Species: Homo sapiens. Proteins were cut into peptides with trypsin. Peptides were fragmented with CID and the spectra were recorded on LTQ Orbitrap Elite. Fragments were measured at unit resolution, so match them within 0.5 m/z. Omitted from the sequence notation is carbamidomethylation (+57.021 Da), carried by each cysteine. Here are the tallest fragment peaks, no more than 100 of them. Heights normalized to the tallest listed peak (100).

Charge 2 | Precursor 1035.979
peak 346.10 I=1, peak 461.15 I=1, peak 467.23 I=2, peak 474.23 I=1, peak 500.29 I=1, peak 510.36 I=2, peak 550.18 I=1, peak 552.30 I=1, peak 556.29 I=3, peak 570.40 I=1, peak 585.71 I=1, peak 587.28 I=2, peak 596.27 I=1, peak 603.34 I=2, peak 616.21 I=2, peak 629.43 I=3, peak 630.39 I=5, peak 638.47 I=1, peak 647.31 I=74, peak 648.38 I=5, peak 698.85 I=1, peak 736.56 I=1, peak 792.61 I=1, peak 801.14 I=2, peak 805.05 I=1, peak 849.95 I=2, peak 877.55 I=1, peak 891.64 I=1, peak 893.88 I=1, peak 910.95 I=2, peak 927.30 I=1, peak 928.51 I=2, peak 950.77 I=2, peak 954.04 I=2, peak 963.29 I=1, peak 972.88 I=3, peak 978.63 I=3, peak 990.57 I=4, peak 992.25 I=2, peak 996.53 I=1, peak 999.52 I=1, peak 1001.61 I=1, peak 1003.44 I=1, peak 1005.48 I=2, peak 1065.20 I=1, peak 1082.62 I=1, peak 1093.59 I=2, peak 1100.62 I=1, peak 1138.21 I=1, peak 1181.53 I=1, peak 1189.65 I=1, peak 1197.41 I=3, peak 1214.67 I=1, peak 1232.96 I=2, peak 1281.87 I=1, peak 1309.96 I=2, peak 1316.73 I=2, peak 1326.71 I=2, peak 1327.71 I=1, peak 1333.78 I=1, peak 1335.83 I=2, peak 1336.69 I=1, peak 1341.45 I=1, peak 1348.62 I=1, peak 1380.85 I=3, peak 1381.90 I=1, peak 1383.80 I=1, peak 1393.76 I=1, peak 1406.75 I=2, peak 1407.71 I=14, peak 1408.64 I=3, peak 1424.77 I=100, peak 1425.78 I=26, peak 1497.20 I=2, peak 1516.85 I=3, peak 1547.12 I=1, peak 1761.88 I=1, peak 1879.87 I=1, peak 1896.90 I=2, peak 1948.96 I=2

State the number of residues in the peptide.
The peptide is 18 residues long.

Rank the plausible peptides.
1) RFLCTGGVSPYADPNTCR 0.99

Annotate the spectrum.
1424.77: b13, 647.31: y5, 1425.78: b13 isotope, 1407.71: b13-NH3, 648.38: y5 isotope, 630.39: y5-NH3, 629.43: y5-H2O, 1408.64: b13-NH3 isotope, 978.63: b9

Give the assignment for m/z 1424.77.
Identity of m/z 1424.77: b13 - the first 13 residues (RFLCTGGVSPYAD), charge 1+.